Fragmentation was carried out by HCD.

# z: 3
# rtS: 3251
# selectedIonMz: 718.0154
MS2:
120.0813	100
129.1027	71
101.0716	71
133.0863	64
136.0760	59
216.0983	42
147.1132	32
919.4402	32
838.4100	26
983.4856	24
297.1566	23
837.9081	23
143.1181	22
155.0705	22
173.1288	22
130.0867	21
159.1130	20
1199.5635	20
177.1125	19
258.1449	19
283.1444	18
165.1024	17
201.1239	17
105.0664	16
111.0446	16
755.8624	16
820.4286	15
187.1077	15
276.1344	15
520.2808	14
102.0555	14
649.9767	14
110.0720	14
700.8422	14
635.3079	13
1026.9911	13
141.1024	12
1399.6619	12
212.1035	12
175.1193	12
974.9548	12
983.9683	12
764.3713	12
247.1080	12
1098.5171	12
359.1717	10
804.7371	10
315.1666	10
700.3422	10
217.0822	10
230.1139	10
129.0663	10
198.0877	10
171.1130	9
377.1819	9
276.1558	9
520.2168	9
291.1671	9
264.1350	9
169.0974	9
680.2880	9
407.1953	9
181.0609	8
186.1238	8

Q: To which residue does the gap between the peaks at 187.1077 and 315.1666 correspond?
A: The gap is 128.0589, which matches glutamine (Q), residue mass 128.0586.

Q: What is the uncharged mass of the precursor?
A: Using (m/z − 1.00728) × 3, the mass is 2151.024 Da.

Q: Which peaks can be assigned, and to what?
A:
120.0813	imm F
129.1027	y1-H2O
101.0716	imm Q
136.0760	imm Y
216.0983	internal SQ
147.1132	y1
919.4402	y15^2
838.4100	y14^2 iso1
983.4856	y8
297.1566	b3-H2O
837.9081	y14^2
173.1288	internal TV-CO
130.0867	y1-NH3
159.1130	a2
1199.5635	y10
258.1449	y2-H2O
201.1239	internal TV
755.8624	y13-NH3^2
820.4286	y7
187.1077	b2
276.1344	internal FQ
520.2808	y4
102.0555	imm E
700.8422	y12^2 iso1
635.3079	y5
1026.9911	y17^2
212.1035	internal QT-H2O
974.9548	y16-NH3^2
764.3713	y13^2
1098.5171	y9
359.1717	internal FQT-H2O
315.1666	b3
700.3422	y12^2
217.0822	internal TD
230.1139	internal QT
198.0877	internal SQ-H2O
377.1819	internal FQT
276.1558	y2
169.0974	b2-H2O
407.1953	y3
186.1238	internal GK

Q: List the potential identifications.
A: VSQYFQTVTDYGKDLMEK (very high)

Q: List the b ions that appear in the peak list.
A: b2 and b3.

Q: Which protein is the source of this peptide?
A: Apolipoprotein A-II (APOA2, P02652), residues 34 to 51.